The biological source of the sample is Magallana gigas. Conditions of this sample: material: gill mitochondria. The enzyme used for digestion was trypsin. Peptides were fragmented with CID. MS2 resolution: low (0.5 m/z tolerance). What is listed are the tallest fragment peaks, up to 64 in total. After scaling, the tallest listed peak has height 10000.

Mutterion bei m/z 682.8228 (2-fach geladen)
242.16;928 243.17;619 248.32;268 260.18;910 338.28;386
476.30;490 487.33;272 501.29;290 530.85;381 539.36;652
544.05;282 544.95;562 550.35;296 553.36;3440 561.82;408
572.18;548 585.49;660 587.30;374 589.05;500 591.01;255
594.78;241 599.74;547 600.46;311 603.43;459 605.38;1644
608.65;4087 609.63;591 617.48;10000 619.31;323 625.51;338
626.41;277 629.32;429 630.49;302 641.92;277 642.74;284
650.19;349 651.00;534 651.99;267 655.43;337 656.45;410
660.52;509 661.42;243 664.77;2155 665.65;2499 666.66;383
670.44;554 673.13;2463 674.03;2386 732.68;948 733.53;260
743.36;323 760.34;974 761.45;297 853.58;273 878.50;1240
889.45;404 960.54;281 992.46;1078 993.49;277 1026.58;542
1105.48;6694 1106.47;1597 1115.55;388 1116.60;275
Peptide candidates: {"KM[+15.9949]EAESGENIQI": 0.99}
PTMs: oxidation on M2
Elemental formula: C55H93N15O23S
Theoretical neutral mass: 1363.6289 Da
Precursor mass error: +1.5 ppm
Matched intensity: 55%
Taxon: Magallana gigas
Interpreted peaks: 242.16 -> y2-H2O | 260.18 -> y2 | 476.30 -> b4 | 487.33 -> y4 | 553.36 -> b10++ | 587.30 -> b5-H2O | 605.38 -> b5 | 617.48 -> b11++ | 655.43 -> y6-H2O | 673.13 -> y6 | 743.36 -> y7-NH3 | 760.34 -> y7 | 761.45 -> y7 13C | 878.50 -> b8 | 889.45 -> y8 | 960.54 -> y9 | 992.46 -> b9 | 993.49 -> b9 13C | 1105.48 -> b10 | 1106.47 -> b10 13C